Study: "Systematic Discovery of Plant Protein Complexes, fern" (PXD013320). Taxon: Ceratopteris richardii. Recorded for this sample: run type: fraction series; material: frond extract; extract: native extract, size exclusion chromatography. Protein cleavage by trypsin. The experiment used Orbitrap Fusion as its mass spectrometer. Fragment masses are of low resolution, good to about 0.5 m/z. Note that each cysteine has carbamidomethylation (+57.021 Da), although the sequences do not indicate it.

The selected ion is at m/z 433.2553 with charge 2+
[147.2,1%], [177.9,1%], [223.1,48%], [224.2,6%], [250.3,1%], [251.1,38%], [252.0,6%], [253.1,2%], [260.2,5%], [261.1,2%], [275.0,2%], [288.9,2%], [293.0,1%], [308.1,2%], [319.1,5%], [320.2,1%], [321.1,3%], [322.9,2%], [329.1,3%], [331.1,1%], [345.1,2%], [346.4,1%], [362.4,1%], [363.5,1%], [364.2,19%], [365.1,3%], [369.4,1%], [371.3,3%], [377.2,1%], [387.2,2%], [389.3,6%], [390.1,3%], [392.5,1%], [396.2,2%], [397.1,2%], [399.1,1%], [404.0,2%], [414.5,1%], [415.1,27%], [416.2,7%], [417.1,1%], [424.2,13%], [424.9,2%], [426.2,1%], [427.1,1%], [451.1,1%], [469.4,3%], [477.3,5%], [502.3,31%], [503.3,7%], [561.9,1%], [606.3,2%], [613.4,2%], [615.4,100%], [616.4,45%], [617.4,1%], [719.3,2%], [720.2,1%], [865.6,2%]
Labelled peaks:
y2 260.2
y3 389.3
y4 502.3
y5 615.4
y5++ 308.1
b2 251.1
b3 364.2
b4 477.3
b6 719.3
y3-H2O 371.3
a2 223.1
precursor-H2O++ 424.2
b3 13C 365.1
y4 13C 503.3
y5 13C 616.4
b6 13C 720.2
First choice: SYLIEIK
Match probability: 98%
Modifications: none
Formula: C41H68N8O12
Calculated monoisotopic mass: 864.4957 Da
Precursor mass error: +0.4 ppm
Backbone bonds with an ion: 5 of 6
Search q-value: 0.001
Observed mass: 864.496 Da
Residues the ladder does not order: S1-Y2